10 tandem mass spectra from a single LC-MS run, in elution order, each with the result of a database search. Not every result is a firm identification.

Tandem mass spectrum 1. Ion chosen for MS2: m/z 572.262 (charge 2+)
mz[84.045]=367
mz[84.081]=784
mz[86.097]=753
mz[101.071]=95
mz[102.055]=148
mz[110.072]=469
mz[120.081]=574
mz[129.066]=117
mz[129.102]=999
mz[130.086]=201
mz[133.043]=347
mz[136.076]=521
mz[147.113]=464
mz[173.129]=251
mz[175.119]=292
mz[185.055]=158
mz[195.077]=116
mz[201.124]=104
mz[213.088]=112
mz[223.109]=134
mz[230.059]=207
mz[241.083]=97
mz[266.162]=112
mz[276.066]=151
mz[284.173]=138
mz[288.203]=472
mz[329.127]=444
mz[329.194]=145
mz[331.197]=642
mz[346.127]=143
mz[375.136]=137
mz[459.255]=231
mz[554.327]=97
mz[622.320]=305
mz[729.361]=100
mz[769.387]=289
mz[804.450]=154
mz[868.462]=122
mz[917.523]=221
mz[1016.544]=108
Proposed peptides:
* C[+57.0215]S[+27.9949]VFYGAPSK [0.60]
* [+27.9949]-C[+57.0215]SVFYGAPSK [0.30]
These differ only in where the modification sits.
Measured neutral mass: 1142.509 Da
Marked peaks (first sequence): 84.081 imm(K-NH3); 120.081 imm(F); 129.102 y1-H2O+; 130.086 y1-NH3+; 133.043 a1+; 136.076 imm(Y); 147.113 y1+; 276.066 b2+; 331.197 y3+; 375.136 b3+; 459.255 y5+; 622.320 y6+; 769.387 y7+; 868.462 y8+

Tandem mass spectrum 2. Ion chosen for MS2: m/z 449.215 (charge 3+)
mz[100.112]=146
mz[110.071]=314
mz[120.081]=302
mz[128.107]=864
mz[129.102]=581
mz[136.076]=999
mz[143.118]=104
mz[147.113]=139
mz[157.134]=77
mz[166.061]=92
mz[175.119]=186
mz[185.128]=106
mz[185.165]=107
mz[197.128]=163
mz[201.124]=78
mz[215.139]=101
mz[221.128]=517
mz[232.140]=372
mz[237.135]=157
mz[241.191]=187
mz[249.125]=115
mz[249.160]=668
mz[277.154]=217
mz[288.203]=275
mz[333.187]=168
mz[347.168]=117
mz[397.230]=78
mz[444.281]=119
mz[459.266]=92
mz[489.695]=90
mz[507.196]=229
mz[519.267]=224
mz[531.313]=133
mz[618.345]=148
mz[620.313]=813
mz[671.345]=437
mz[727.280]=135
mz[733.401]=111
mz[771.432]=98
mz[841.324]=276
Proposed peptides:
* [+42.0106]-LIVHNGYC[+57.0215]DGR [0.80]
Measured neutral mass: 1344.623 Da
Marked peaks: 110.071 imm(H); 128.107 a1+; 136.076 imm(Y); 175.119 y1+; 232.140 y2+; 241.191 a2+; 347.168 y3+; 489.695 y8++; 507.196 y4+; 727.280 y6+; 841.324 y7+

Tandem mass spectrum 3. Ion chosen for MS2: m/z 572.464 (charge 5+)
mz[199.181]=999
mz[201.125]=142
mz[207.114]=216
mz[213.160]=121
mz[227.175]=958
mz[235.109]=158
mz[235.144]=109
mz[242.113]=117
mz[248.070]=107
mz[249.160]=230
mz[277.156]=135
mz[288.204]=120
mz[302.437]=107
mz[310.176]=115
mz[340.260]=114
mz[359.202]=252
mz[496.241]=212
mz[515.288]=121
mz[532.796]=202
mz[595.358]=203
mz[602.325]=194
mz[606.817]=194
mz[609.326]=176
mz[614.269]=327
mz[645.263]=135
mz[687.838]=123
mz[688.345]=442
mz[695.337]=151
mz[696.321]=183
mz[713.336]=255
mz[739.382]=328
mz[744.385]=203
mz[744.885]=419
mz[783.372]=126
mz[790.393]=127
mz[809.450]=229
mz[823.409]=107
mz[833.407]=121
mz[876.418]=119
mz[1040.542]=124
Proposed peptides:
* WQQGNVFSC[+57.0215]SVMH[+57.0215]EALHNHYTQK [0.15]
* WQQGNVFSC[+57.0215]SVMHE[+57.0215]ALHNHYTQK [0.10]
* WQQGNVFSC[+57.0215]SVM[+57.0215]HEALHNHYTQK [0.05]
These differ only in where the modification sits.
Measured neutral mass: 2857.284 Da
Marked peaks (first sequence): 614.269 b5+; 695.337 b6-H2O+; 696.321 b6-NH3+; 713.336 b6+; 783.372 y12++; 790.393 y6+; 876.418 y14++; 1040.542 y8+

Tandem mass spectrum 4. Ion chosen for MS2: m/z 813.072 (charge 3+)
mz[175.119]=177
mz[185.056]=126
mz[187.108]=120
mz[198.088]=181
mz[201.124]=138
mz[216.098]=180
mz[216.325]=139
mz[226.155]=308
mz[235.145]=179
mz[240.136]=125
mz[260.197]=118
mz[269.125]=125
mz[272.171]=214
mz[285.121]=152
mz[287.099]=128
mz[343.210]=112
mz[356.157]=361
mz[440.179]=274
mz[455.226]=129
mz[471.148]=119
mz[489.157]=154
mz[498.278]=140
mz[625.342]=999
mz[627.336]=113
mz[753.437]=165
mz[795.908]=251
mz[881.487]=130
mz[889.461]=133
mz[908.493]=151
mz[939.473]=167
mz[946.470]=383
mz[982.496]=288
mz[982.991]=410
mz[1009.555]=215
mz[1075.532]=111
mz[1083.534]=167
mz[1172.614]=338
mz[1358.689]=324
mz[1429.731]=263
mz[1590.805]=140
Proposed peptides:
* ASQSVSS[-18.0106]SYLSWYQQKPGQAPR [0.30]
* ASQSVSSS[-18.0106]YLSWYQQKPGQAPR [0.30]
* ASQSVSSSYLS[-18.0106]WYQQKPGQAPR [0.30]
These differ only in where the modification sits.
Measured neutral mass: 2436.194 Da
Marked peaks (first sequence): 175.119 y1+; 187.108 internal SV; 198.088 internal SQ-H2O; 201.124 internal LS; 216.098 internal SQ; 226.155 internal KP; 269.125 b3-H2O+; 272.171 y2+; 343.210 y3+; 356.157 b4-H2O+; 455.226 b5-H2O+; 625.342 y6+; 753.437 y7+; 881.487 y8+; 939.473 y16++; 946.470 b17-H2O++; 982.991 y17++; 1009.555 y9+; 1083.534 b20++; 1172.614 y10+; 1358.689 y11+

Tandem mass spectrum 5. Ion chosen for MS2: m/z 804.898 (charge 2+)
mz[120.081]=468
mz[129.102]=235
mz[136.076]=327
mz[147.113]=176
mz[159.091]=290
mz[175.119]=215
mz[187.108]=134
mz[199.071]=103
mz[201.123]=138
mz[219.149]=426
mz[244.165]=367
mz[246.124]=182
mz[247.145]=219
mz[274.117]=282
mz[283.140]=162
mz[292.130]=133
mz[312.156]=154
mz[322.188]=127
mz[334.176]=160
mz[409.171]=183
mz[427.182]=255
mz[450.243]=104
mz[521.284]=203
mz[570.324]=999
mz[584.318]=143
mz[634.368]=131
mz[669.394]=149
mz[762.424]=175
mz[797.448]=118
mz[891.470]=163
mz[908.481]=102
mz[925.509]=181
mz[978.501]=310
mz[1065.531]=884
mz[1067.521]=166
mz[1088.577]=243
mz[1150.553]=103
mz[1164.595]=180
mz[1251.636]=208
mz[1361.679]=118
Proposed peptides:
* ESIS[+27.9949]VSSEQLAQFR [0.85]
Theoretical neutral mass: 1607.7791 Da | Measured neutral mass: 1607.781 Da | Order not shown by the fragments: E1-S4
Marked peaks: 120.081 imm(F); 175.119 y1+; 199.071 b2-H2O+; 312.156 b3-H2O+; 322.188 y2+; 427.182 b4-H2O+; 450.243 y3+; 521.284 y4+; 634.368 y5+; 762.424 y6+; 891.470 y7+; 978.501 y8+; 1065.531 y9+; 1164.595 y10+

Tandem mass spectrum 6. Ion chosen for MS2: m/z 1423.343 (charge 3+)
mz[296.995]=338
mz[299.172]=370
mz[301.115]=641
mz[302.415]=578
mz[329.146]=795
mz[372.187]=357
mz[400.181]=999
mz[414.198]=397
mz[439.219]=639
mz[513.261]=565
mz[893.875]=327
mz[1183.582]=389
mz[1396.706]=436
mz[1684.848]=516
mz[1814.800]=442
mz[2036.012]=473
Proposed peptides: none found
Measured neutral mass: 4267.007 Da

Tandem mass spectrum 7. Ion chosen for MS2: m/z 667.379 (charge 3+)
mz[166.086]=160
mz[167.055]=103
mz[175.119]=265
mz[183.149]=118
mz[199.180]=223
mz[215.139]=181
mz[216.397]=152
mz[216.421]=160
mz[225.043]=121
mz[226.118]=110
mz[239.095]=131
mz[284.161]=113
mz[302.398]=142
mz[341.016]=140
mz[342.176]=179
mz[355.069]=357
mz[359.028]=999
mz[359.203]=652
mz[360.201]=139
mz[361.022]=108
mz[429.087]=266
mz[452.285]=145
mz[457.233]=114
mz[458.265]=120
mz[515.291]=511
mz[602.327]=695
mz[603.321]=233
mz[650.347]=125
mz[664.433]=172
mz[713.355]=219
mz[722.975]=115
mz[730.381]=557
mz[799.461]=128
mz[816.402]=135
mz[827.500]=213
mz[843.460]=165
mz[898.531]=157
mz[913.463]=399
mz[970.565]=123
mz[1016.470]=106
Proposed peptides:
* [+27.9949]-APKLLIYAASTLQSGVPSR [0.50]
* APK[+27.9949]LLIYAASTLQSGVPSR [0.30]
These differ only in where the modification sits.
Measured neutral mass: 1999.115 Da
Marked peaks (first sequence): 175.119 y1+; 215.139 internal TL; 284.161 internal VPS; 342.176 y3-NH3+; 359.203 y3+; 458.265 y4+; 515.291 y5+; 602.327 y6+; 664.433 b6+; 713.355 y7-NH3+; 730.381 y7+; 827.500 b7+; 843.460 y8+; 898.531 b8+

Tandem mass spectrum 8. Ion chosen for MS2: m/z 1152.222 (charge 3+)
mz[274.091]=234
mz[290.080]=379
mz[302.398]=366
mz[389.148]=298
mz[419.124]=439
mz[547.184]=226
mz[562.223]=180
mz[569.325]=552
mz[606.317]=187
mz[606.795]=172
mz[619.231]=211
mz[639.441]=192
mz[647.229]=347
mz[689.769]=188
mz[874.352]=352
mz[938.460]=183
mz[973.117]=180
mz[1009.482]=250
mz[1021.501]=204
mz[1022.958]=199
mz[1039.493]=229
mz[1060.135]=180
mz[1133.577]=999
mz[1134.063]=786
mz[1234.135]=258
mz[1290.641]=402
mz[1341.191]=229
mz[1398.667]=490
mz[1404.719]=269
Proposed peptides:
* DIC[+57.0215]EEQVNSLPGSITK[+42.0470]AGDFLEANYMNLQR [0.35]
Measured neutral mass: 3453.644 Da
Marked peaks: 389.148 b3+; 419.124 internal C[+57.0215]EE; 647.229 b5+; 874.352 b7+; 938.460 y7+; 1009.482 y8+; 1134.063 y20++; 1234.135 y22++; 1398.667 y11+; 1404.719 y25++

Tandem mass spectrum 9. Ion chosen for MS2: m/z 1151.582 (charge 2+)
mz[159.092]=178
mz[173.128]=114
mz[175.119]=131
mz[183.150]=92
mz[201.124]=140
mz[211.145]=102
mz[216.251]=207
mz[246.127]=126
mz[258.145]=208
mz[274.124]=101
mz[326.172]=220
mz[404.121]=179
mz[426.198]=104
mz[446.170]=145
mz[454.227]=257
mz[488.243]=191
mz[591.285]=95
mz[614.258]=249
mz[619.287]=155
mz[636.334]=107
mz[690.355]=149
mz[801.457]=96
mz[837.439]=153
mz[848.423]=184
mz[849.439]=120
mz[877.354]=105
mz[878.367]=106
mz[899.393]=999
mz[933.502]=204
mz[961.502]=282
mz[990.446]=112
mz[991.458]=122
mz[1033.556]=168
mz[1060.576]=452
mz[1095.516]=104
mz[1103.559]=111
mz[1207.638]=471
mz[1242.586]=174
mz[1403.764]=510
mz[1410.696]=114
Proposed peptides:
* SLGLPENHIVFPVPIDQC[+57.0215]ID[-18.0106]G [0.30]
* SLGLPENHIVFPVPID[-18.0106]QC[+57.0215]IDG [0.05]
These differ only in where the modification sits.
Measured neutral mass: 2301.149 Da
Marked peaks (first sequence): 173.128 a2+; 183.150 internal LP-CO; 201.124 b2+; 211.145 internal LP; 246.127 internal C[+57.0215]I-CO; 258.145 b3+; 274.124 internal C[+57.0215]I; 326.172 internal PID; 404.121 internal DQC[+57.0215]; 446.170 y4+; 454.227 internal LPEN; 591.285 internal PENHI; 614.258 internal PIDQC[+57.0215]; 690.355 internal PENHIV; 848.423 b8+; 899.393 y8+; 961.502 b9+; 1060.576 b10+; 1095.516 y10+; 1207.638 b11+; 1242.586 y11+; 1403.764 b13+

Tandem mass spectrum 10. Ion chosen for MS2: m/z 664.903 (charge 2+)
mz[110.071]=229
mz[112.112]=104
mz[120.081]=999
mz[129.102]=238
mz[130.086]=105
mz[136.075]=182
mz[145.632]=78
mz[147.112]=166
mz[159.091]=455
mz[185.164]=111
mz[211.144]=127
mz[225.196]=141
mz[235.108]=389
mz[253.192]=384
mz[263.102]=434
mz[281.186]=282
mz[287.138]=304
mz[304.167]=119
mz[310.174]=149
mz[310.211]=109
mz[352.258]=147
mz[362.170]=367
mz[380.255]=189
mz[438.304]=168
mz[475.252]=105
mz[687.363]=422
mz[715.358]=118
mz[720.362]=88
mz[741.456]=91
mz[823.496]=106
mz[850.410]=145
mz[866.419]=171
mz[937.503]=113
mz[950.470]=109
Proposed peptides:
* [+42.0106]-GYVIIKPLVWV [0.90]
Theoretical neutral mass: 1327.7904 Da | Measured neutral mass: 1327.791 Da | Order not shown by the fragments: G1-Y2, K6-V9, W10-V11
Marked peaks: 136.075 imm(Y); 159.091 imm(W); 235.108 a2+; 263.102 b2+; 304.167 y2+; 310.211 internal PLV; 362.170 b3+; 438.304 internal KPLV; 475.252 b4+; 741.456 y6+

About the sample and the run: The sample was obtained from Homo sapiens. Experimental condition: material: wound fluid; clinical group: fingertip amputation wound; treatment: silicone finger cap. Enzyme: trypsin. Spectra were acquired on Q Exactive HF.